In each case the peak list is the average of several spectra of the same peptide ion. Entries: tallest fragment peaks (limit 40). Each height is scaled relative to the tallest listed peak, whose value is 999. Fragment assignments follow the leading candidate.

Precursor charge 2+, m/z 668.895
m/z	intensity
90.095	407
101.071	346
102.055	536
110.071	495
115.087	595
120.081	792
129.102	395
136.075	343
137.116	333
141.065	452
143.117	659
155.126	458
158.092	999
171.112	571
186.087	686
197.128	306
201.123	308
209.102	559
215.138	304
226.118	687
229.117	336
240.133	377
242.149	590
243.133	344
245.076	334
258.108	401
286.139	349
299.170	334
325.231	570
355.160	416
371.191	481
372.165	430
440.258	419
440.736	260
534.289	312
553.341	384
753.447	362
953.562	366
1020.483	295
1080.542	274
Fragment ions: y7 = 753.447; y9 = 953.562; b2 = 171.112; b3 = 242.149; a2 = 143.117; imm. E = 102.055
Best candidate: GIAAASLAAILEAR[+10.0083], probability 0.90
Modifications: a heavy SILAC label on R14 | Intensity explained: 17% | Source protein: CTP synthase (pyrG, P0A7E5) | Protein positions: 19-32 | Stretches of unproven order: G1-I2, S6-L7, A8-R14

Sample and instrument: Species sampled: Escherichia coli. The spectra were recorded with HCD fragmentation.